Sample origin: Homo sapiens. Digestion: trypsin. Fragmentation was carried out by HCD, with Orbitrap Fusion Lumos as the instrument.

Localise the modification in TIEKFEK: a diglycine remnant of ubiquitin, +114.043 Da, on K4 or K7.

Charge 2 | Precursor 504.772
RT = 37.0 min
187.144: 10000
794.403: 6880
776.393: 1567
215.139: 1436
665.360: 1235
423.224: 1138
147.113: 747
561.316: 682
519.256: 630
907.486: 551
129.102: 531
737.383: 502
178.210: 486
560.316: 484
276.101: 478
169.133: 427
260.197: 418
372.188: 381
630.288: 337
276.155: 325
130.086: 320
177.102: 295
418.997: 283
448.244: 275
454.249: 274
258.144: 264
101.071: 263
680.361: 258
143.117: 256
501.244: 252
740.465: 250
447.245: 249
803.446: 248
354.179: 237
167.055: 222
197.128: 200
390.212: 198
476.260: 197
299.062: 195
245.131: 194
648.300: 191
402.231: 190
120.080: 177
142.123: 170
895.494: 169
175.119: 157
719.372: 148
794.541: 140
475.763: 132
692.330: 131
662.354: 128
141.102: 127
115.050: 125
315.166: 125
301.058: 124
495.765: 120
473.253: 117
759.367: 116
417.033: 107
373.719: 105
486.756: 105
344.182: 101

site: K4 | peptide: TIEK[GG]FEK. ion(s): y1 at 147.113, y2 at 276.155 and y3 at 423.224 | fits: K4 | does not fit: K7.

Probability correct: 99%
Identified fragments:
147.11	y1
276.16	y2
423.22	y3
665.36	y4
794.40	y5
907.49	y6
454.25	y6++
215.14	b2
344.18	b3
129.10	y1-H2O
130.09	y1-NH3
258.14	y2-H2O
776.39	y5-H2O
197.13	b2-H2O
187.14	a2
495.77	parent-H2O++
354.18	int. EK[GG]-H2O
372.19	int. EK[GG]
390.21	int. K[GG]F
501.24	int. EK[GG]F-H2O
519.26	int. EK[GG]F
648.30	int. EK[GG]FE
120.08	immonium F